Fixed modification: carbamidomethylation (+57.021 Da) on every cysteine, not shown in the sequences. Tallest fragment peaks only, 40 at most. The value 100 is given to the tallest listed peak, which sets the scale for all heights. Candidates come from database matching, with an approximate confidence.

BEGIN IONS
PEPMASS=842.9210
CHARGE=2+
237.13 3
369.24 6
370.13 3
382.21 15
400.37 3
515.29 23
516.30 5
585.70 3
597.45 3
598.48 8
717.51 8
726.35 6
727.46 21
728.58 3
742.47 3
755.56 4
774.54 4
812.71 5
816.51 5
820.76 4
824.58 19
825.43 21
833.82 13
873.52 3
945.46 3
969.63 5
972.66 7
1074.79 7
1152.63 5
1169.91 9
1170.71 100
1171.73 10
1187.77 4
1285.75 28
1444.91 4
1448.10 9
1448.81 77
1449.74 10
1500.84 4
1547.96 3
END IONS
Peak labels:
ion	m/z
y7	755.56
y8	812.71
y9	972.66
y11	1170.71
y12	1285.75
y13	1448.81
y14	1547.96
y14++	774.54
b2	237.13
b3	400.37
b4	515.29
b7	873.52
b14	1500.84
y11-H2O	1152.63
b3-H2O	382.21
parent-H2O++	833.82
b4 13C	516.30
y11 13C	1171.73
y13 13C	1449.74
ID: HVYDPTCGSGSLLLR[Label:13C(6)15N(4)], high, 99%
Mods: a heavy SILAC label on R15
Share of listed intensity explained: 68%
Source protein: site-specific DNA-methyltransferase (adenine-specific) (hsdM, A0A0H3K971)
Organism: Staphylococcus aureus
Residues whose order the peaks leave open: P5-T6, S9-L14

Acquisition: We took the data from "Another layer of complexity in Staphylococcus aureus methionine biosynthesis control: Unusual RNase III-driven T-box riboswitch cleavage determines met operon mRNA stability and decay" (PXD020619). This one is from Staphylococcus aureus subsp. aureus str. Newman. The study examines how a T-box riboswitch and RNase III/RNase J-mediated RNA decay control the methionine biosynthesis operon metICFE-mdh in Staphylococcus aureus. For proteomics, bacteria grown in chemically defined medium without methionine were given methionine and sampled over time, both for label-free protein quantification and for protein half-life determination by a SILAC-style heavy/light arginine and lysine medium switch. The peptides come from proteins digested with trypsin. Fragment m/z values are accurate only to about 0.5.